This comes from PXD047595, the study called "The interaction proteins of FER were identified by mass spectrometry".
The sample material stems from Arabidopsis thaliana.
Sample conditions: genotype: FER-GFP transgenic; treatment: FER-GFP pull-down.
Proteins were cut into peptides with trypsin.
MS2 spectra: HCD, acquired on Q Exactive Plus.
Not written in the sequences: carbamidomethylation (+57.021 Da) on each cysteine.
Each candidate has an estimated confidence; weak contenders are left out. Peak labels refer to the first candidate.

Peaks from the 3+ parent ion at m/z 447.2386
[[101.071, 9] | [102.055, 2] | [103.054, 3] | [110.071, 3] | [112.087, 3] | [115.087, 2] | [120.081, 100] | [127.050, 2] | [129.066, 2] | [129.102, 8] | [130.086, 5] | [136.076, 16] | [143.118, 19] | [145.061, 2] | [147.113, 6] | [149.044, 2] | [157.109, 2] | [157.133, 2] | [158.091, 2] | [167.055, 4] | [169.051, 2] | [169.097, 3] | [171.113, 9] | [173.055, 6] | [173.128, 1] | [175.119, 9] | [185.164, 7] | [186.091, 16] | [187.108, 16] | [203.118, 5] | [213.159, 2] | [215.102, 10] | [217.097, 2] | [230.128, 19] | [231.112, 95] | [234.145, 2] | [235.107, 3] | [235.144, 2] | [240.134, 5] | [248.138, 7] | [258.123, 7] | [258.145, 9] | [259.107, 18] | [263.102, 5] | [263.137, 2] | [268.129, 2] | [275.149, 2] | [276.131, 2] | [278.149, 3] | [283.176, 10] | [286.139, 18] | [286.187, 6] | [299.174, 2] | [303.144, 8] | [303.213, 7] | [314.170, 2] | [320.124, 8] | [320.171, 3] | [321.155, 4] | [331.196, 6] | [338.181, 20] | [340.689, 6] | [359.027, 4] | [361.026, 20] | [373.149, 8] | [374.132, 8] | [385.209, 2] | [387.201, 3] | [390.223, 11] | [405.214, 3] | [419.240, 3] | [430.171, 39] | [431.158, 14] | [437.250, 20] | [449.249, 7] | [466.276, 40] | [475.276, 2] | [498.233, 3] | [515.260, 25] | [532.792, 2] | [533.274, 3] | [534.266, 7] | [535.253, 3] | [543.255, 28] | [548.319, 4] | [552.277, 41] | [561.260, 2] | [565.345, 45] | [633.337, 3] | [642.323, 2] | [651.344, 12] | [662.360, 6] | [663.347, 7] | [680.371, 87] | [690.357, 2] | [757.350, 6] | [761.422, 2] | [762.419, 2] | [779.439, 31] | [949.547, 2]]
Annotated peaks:
  147.113 y(1) +K
  303.213 y(2) +R
  466.276 y(3) +Y
  565.345 y(4) +V
  283.176 y(4)++
  680.371 y(5) +D
  340.689 y(5)++
  779.439 y(6) +V
  390.223 y(6)++
  949.547 y(8) +GL
  475.276 y(8)++
  532.792 y(9)++ +D
  276.131 b(2) +QF
  561.260 b(5) +DGL
  129.102 y(1)-H2O
  130.086 y(1)-NH3
  286.187 y(2)-NH3
  449.249 y(3)-NH3
  548.319 y(4)-NH3
  662.360 y(5)-H2O
  663.347 y(5)-NH3
  761.422 y(6)-H2O
  762.419 y(6)-NH3
  258.123 b(2)-H2O
  259.107 b(2)-NH3
  373.149 b(3)-H2O
  374.132 b(3)-NH3
  430.171 b(4)-H2O
  431.158 b(4)-NH3
  543.255 b(5)-H2O
  642.323 b(6)-H2O
  757.350 b(7)-H2O
  101.071 a(1)
  248.138 a(2)
  533.274 a(5)
  143.118 internal-GL-CO
  145.061 internal-DG-CO
  171.113 internal-GL
  173.055 internal-DG
  185.164 internal-LV-CO
  187.108 internal-VD-CO
  213.159 internal-LV
  215.102 internal-VD
  235.107 internal-FD-CO
  235.144 internal-VY-CO
  263.102 internal-FD
  263.137 internal-VY
  286.139 internal-DGL
  314.170 internal-VDV
  320.124 internal-FDG
  320.171 internal-YR
  385.209 internal-DGLV
  419.240 internal-VYR
  534.266 internal-DVYR
  112.087 immonium R-NH3
  120.081 immonium F
  136.076 immonium Y
Best hit: QFDGLVDVYRK (confident)
Modifications: none; Formula: C61H94N16O18; Error: +0.6 ppm; Matched intensity: 65%; Bond coverage: 8 of 10; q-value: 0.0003; Species: Arabidopsis thaliana; Order not shown by the fragments: Q1-F2, G4-L5